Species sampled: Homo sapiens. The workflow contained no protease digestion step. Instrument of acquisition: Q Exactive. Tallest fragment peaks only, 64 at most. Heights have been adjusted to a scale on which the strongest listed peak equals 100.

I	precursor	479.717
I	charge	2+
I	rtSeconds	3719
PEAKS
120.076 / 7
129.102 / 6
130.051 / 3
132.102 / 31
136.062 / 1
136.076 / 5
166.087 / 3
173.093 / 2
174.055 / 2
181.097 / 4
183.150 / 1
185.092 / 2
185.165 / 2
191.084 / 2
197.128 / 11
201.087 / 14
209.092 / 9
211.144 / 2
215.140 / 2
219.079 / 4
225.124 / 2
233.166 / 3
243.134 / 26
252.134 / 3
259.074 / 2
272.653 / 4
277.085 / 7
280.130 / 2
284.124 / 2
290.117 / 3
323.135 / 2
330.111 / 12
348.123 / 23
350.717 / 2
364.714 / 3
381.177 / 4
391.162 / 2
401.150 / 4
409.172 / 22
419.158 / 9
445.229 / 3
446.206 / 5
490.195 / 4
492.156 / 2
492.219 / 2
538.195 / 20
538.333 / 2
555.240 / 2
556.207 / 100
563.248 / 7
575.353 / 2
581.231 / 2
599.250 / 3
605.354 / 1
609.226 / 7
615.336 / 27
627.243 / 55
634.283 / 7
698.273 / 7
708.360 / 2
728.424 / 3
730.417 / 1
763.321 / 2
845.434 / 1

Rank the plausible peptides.
(pyro)-QPAEM(ox)AAEL
Certainty: secure

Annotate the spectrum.
132.10 is y1+, 173.09 is int(AE-CO), 181.10 is a2+, 191.08 is int(M(ox)A-CO), 201.09 is int(AE), 209.09 is b2+, 219.08 is int(M(ox)A), 243.13 is y2-H2O+, 252.13 is a3+, 259.07 is int(EM(ox)-H2O), 277.09 is int(EM(ox)), 280.13 is b3+, 290.12 is int(M(ox)AA), 330.11 is int(AEM(ox)-H2O), 348.12 is int(AEM(ox)), 381.18 is a4+, 391.16 is b4-H2O+, 409.17 is b4+, 419.16 is int(AEM(ox)A), 538.20 is b5-H2O+, 556.21 is b5+, 563.25 is b6-CH4SO+, 599.25 is a6+, 627.24 is b6+, 634.28 is b7-CH4SO+, 763.32 is b8-CH4SO+

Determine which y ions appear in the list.
y1.